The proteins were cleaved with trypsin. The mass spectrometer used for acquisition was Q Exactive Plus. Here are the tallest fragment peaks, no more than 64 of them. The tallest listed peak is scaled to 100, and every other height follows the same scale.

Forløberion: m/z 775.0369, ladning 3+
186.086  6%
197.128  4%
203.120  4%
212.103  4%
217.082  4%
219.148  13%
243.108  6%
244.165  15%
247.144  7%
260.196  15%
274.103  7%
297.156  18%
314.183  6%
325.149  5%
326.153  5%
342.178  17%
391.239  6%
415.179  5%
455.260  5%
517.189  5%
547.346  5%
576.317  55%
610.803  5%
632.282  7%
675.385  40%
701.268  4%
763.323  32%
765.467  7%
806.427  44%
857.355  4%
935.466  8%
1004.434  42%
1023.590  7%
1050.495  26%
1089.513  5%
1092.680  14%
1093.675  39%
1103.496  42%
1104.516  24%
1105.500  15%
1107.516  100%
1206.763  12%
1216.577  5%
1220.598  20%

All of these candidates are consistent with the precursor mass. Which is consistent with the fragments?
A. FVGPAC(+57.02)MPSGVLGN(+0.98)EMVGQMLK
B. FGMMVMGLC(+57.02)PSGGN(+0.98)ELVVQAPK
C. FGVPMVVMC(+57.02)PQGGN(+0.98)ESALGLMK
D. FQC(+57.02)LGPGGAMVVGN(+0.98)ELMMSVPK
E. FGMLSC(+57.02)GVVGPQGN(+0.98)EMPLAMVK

A, that is, FVGPAC(+57.02)MPSGVLGN(+0.98)EMVGQMLK.

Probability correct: 0.99
Identified fragments:
186.086 GQ internal
219.148 a2
247.144 b2
260.196 y2
391.239 y3
415.179 LGN(+0.98)E internal
576.317 y5
610.803 y11^2
632.282 b6
675.385 y6
763.323 b7
806.427 y7
935.466 y8
1004.434 b10
1050.495 y9
1089.513 y10-H2O
1103.496 b11
1107.516 y10
1216.577 b12
1220.598 y11